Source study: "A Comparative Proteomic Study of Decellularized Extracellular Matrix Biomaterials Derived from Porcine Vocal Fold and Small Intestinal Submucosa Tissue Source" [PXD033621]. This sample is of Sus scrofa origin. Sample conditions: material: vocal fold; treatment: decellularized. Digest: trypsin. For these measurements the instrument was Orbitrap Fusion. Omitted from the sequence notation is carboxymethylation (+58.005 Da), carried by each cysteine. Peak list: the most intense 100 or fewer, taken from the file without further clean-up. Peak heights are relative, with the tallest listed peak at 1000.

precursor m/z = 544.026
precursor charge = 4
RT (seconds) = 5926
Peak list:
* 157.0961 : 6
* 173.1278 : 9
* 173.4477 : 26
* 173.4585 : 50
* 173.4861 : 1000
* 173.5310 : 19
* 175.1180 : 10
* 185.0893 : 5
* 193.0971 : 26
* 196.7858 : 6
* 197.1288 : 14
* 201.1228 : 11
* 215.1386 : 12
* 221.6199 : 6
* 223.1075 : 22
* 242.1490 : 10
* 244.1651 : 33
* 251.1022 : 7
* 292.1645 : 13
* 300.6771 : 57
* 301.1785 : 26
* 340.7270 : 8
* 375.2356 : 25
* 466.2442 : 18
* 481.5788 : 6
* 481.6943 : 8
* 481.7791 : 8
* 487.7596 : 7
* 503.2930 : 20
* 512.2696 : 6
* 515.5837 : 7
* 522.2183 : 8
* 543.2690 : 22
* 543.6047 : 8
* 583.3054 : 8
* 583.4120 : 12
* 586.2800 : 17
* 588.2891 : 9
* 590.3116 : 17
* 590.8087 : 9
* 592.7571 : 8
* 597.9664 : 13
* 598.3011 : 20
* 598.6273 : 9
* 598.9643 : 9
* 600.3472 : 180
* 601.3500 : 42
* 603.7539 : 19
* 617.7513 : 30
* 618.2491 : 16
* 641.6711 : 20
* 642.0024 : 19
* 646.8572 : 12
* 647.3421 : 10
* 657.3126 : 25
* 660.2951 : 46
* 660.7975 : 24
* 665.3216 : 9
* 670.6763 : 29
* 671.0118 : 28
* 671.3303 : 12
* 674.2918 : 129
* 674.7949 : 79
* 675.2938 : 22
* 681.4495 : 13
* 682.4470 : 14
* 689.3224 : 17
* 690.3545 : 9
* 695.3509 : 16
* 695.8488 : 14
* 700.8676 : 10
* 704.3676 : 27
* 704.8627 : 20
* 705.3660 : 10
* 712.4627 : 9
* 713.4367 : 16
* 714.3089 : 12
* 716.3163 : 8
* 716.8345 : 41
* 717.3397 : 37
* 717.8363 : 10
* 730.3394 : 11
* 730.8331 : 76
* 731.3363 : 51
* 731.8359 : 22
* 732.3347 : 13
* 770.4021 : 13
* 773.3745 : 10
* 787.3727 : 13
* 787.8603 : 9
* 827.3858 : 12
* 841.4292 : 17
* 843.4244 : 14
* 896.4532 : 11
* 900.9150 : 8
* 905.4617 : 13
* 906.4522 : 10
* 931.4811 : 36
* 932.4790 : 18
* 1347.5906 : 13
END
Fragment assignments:
m/z 175.1180: y1
m/z 223.1075: a2
m/z 251.1022: b2
m/z 292.1645: y5-NH3^2+
m/z 300.6771: y5^2+
m/z 301.1785: y5^2+ 13C
m/z 375.2356: y3
m/z 503.2930: y4
m/z 588.2891: b5-H2O
m/z 600.3472: y5
m/z 601.3500: y5 13C
m/z 689.3224: b6-H2O
m/z 713.4367: y6
m/z 841.4292: y15^2+
m/z 896.4532: y16-H2O^2+
m/z 905.4617: y16^2+
m/z 1347.5906: b12
Leading candidate: YSIQNTDSSSLLIIPQVTR + a calcium ion in place of two protons (+37.947 Da) (site open)
Match confidence: 40%
Neutral mass: 2172.075 Da